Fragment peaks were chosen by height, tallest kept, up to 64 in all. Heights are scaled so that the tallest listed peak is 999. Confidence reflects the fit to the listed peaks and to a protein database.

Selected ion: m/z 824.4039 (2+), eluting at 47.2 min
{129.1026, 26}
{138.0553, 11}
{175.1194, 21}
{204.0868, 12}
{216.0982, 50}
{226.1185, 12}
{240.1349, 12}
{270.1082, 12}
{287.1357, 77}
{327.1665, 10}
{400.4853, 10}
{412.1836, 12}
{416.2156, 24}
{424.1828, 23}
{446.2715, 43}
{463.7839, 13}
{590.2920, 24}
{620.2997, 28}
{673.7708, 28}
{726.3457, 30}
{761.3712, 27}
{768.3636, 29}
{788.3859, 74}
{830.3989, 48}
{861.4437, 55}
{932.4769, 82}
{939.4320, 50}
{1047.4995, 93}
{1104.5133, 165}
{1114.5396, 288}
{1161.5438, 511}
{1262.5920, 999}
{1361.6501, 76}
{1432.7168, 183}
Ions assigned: 175.1194 -> y1 | 446.2715 -> y4 | 861.4437 -> y8 | 932.4769 -> y9 | 1047.4995 -> y10 | 1104.5133 -> y11 | 1161.5438 -> y12 | 1262.5920 -> y13 | 1361.6501 -> y14 | 1432.7168 -> y15 | 216.0982 -> b2 | 287.1357 -> b3 | 270.1082 -> b3-NH3
Best match: SQAVTGGDATQADAVTR, 99%
PTMs: none
Molecular formula: C65H110N22O28
Calculated mass: 1646.7860 Da
Precursor error: +4.4 ppm
Share of listed intensity explained: 75%
Bonds covered: 10 of 16
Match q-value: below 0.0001
Taxon: Toxoplasma gondii
Neutral mass: 1646.793 Da
Residues the ladder does not order: S1-Q2, T10-D13, A14-T16

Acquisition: Species listed for the study: Homo sapiens and Toxoplasma gondii RH. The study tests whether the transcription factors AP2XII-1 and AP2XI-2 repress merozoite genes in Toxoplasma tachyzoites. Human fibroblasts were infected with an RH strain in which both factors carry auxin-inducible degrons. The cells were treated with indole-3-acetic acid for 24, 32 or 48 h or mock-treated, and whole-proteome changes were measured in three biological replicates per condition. Recorded for this sample: strain: RH AP2XII-1 mAID / AP2XI-2 mAID; material: infected human foreskin fibroblast cells; genotype: AP2XII-1 and AP2XI-2 conditional double knockdown (auxin-inducible degron); treatment: indole-3-acetic acid (AP2 depletion); time: 48 h; medium: DMEM with 10% fetal bovine serum. The digestion used trypsin. What were the spectra measured on? Q Exactive HF.